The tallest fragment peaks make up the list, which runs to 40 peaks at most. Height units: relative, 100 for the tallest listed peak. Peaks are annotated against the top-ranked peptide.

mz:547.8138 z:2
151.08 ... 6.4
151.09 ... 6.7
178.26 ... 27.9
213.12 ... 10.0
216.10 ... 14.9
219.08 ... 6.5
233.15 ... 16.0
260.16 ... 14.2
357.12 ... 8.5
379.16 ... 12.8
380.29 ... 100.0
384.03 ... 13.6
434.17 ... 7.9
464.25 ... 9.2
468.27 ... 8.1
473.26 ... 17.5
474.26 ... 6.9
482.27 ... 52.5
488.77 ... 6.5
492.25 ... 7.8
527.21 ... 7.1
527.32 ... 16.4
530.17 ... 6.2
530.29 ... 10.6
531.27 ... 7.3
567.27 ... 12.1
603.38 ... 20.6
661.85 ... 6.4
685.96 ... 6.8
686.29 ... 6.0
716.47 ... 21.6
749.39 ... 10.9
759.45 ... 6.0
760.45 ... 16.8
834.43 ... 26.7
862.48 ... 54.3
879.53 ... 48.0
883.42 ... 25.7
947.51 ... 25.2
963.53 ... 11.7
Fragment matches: 233.15 y2+; 603.38 y5+; 716.47 y6+; 879.53 y7+; 216.10 b2+; 379.16 b3+; 492.25 b4+; 749.39 b6+; 862.48 b7+; 963.53 b8+; 482.27 b8++; 473.26 b8-H2O++
Leading candidate: SQYLTRITI (0.99)
Mass error: -0.1 ppm; Backbone bonds with an ion: 6 of 8; Source protein: Anaphase-promoting complex subunit 1 (ANAPC1, Q9H1A4); Organism: Homo sapiens; Observed mass: 1093.613 Da; Residues whose order the peaks leave open: S1-Q2, T5-R6

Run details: The sample material stems from Homo sapiens. Sample conditions: material: brain tumor tissue; clinical group: medulloblastoma; extract: HLA class I immunoprecipitation (W6/32). The experiment did not involve protease digestion of the sample. Mass spectrometer Orbitrap Fusion Lumos, fragmentation CID.